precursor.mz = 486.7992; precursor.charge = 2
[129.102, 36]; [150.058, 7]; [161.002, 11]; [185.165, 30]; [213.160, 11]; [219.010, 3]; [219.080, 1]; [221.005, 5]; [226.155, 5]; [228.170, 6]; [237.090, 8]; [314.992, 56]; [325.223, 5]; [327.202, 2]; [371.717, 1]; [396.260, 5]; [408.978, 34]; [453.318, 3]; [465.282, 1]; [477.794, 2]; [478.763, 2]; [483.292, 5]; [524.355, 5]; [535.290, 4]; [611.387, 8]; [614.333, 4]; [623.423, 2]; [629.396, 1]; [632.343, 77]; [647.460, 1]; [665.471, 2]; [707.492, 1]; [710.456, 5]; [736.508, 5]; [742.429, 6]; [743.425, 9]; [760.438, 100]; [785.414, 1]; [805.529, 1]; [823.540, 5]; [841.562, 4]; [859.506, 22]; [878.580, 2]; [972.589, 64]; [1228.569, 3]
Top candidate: IVKPKVASM
Est. probability: 0.99
Chemical formula: C44H81N11O11S | Error: +0.1 ppm | Intensity explained: 66% | Organism: Homo sapiens | Precursor neutral mass: 971.584 Da | Residues the ladder does not order: K5-V6
Peaks accounted for: 150.058 (y1), 185.165 (a2), 213.160 (b2), 219.080 (y2-H2O), 226.155 (int KP), 228.170 (int VK), 237.090 (y2), 325.223 (int VKP), 371.717 (y7-H2O++), 396.260 (int PKVA), 453.318 (int VKPK), 477.794 (p-H2O++), 483.292 (int PKVAS), 535.290 (y5), 614.333 (y6-H2O), 632.343 (y6), 647.460 (b6-H2O), 665.471 (b6), 736.508 (b7), 742.429 (y7-H2O), 760.438 (y7), 805.529 (b8-H2O), 823.540 (b8), 859.506 (y8), 972.589 (p)

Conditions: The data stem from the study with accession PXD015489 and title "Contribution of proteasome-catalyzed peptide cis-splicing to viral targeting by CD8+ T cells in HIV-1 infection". The sample was obtained from Homo sapiens. Sample details: strain: C8166; material: T cell line cells; treatment: uninfected; extract: HLA class I-bound peptides (W6/32 immunoprecipitation). Note that the peptides were measured with no protease digestion. Measurements were performed with Orbitrap Fusion Lumos as the instrument.